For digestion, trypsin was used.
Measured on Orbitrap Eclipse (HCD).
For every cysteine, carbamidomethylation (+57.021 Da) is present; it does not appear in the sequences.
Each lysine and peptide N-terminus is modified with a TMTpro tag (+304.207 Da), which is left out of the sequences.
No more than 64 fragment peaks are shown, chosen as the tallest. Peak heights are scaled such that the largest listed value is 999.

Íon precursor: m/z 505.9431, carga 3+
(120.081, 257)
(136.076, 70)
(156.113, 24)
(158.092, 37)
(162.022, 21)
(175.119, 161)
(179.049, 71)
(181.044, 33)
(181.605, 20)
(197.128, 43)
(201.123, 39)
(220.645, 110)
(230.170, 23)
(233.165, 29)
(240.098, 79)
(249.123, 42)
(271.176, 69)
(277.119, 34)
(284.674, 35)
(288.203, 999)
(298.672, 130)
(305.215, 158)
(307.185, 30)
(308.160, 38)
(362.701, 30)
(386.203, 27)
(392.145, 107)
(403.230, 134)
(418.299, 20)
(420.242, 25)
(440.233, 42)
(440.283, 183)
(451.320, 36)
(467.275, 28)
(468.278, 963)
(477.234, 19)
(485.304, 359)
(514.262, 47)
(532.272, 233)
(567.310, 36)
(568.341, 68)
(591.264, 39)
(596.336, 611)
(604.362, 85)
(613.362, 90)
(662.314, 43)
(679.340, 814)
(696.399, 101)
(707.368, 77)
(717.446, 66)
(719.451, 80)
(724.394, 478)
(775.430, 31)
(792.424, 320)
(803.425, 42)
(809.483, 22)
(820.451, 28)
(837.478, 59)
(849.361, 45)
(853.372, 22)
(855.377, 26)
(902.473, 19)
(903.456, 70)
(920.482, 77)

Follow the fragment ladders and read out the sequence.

The precursor m/z of 505.9431 at charge 3+ translates to a neutral mass of 1514.807 Da.

y ladder, starting at 19.018 for water plus a proton, read from the C-terminus:
y1 175.119: +156.101 = R
y2 288.203: +113.084 = L/I
y3 403.230: +115.027 = D
y4 532.272: +129.042 = E
y5 679.340: +147.068 = F
y6 792.424: +113.084 = L/I
y7 920.482: +128.058 = Q
Gap from the last y ion to MH+: 595.33 = a mass that would fit Q + Y, after taking off the terminal +304.21

The b-ion series, read from the N-terminus, with a start of 1.007 (one proton):
b1 468.278: +467.271 = Y with the terminal +304.21
b2 596.336: +128.058 = Q
b3 724.394: +128.058 = Q
b4 837.478: +113.084 = L/I

The peptide YQQLFEDIR is the match, with a theoretical mass of 1514.805 Da. Telling L from I takes more than these masses.

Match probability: 0.99
Fragment annotation: imm. F at 120.081, imm. Y at 136.076, y1-NH3 at 158.092, y1 at 175.119, int. FE-CO at 249.123, y2-NH3 at 271.176, int. FE at 277.119, y2 at 288.203, cleaved tag at 305.215, y3-NH3 at 386.203, int. FED at 392.145, y3 at 403.230, a1 at 440.283, b1 at 468.278, y4-H2O at 514.262, y4 at 532.272, a2 at 568.341, b2 at 596.336, y5-NH3 at 662.314, y5 at 679.340, a3 at 696.399, b3-NH3 at 707.368, b3 at 724.394, y6 at 792.424, a4 at 809.483, b4-NH3 at 820.451, b4 at 837.478, y7-H2O at 902.473, y7-NH3 at 903.456, y7 at 920.482